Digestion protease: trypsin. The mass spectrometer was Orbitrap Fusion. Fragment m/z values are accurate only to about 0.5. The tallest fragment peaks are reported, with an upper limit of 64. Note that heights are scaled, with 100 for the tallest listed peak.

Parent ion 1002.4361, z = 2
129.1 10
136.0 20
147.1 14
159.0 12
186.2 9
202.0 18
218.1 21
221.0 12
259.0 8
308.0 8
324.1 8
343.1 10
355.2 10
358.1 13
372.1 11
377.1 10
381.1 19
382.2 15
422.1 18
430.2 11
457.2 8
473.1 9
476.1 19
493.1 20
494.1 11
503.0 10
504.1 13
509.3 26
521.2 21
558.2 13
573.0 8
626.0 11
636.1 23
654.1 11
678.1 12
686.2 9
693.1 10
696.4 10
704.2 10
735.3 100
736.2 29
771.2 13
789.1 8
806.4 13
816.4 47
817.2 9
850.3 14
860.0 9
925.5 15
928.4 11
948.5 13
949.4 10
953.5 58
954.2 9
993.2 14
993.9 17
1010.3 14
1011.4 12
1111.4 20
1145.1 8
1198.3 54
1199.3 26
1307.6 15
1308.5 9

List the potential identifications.
YGSNVDGISTC[Carbamidomethyl]DPEQYAK (confident, 99%)

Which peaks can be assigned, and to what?
147.1 y1 | 218.1 y2 | 221.0 b2 | 308.0 b3 | 381.1 y3 | 422.1 b4 | 493.1 a5 | 504.1 b5-NH3 | 509.3 y4 | 521.2 b5 | 636.1 b6 | 693.1 b7 | 735.3 y6 | 736.2 y6 isotope | 806.4 b8 | 850.3 y7 | 1010.3 y8 | 1111.4 y9 | 1198.3 y10 | 1199.3 y10 isotope

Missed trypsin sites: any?
It has none.

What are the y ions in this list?
y1, y2, y3, y4, y6, y7, y8, y9 and y10.

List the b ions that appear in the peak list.
b2, b3, b4, b5, b6, b7 and b8.